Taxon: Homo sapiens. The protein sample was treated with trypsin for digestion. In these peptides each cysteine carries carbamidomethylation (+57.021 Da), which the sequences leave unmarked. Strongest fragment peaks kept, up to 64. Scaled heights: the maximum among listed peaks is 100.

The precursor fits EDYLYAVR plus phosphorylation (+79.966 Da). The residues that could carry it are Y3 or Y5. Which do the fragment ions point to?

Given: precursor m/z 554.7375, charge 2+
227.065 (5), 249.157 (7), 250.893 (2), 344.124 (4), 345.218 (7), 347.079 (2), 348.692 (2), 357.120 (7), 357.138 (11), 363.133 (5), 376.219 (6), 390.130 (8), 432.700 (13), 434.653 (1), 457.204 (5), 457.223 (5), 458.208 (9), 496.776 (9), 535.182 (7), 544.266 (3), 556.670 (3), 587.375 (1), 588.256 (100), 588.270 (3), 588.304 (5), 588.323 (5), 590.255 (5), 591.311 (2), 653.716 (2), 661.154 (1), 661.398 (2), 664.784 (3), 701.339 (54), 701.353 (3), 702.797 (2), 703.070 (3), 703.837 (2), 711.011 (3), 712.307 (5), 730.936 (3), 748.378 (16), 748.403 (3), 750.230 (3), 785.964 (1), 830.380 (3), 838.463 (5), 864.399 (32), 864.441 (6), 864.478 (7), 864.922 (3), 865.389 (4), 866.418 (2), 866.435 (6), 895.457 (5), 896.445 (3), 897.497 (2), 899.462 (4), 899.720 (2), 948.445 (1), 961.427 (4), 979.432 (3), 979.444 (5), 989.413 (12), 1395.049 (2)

The site of modification is Y5; the peptide is EDYLY(ph)AVR. The ion evidence from y4 at 588.256 and y5 at 701.339 matches a modified Y5 and not a modification on Y3.

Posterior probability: 99%
Explained peaks:
| m/z | ion |
|---|---|
| 227.065 | b2-H2O |
| 345.218 | y3 |
| 357.120 | int LY(ph) |
| 390.130 | b3-H2O |
| 432.700 | y6^2+ |
| 588.256 | y4 |
| 701.339 | y5 |
| 864.399 | y6 |
| 961.427 | y7-H2O |
| 979.432 | y7 |